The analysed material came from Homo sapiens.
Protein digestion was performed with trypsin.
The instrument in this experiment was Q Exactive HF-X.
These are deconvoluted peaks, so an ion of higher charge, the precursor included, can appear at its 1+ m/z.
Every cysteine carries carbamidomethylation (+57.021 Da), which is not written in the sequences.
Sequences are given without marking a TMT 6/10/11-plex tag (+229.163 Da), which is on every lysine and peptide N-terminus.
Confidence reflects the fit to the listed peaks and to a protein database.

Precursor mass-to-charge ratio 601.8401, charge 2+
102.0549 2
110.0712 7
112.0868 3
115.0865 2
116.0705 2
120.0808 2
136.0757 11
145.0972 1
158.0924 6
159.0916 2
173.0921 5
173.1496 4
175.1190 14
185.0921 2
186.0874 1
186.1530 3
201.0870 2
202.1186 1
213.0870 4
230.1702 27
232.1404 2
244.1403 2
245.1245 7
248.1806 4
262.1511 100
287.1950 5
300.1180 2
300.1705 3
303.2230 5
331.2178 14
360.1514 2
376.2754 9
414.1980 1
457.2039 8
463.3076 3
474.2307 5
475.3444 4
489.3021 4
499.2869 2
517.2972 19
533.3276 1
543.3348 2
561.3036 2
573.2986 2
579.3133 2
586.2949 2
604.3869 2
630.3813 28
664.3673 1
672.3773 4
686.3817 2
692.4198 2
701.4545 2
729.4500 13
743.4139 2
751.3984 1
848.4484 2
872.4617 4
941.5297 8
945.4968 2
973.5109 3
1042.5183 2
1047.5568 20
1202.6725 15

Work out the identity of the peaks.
{"y(1) +R": 175.1190, "y(2) +S": 262.1511, "y(4) +PD": 474.2307, "y(5) +V": 573.2986, "y(6) +L": 686.3817, "y(7) +W": 872.4617, "b(1) +T": 331.2178, "b(2) +W": 517.2972, "b(3) +L": 630.3813, "b(4) +V": 729.4500, "b(6) +PD": 941.5297, "y(1)-NH3": 158.0924, "y(2)-H2O": 244.1403, "y(2)-NH3": 245.1245, "y(3)-NH3": 360.1514, "y(4)-NH3": 457.2039, "b(2)-H2O": 499.2869, "a(1)": 303.2230, "a(2)": 489.3021, "a(4)": 701.4545, "prec": 1202.6725, "internal PD-CO": 185.0921, "internal PD": 213.0870, "internal PDS": 300.1180, "internal WL": 300.1705, "Imm-R-NH3": 112.0868, "Imm-W": 159.0916, "whole tag": 230.1702}

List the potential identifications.
TWLVPDSR
Estimated probability: 99%
Lower-ranked matches: none found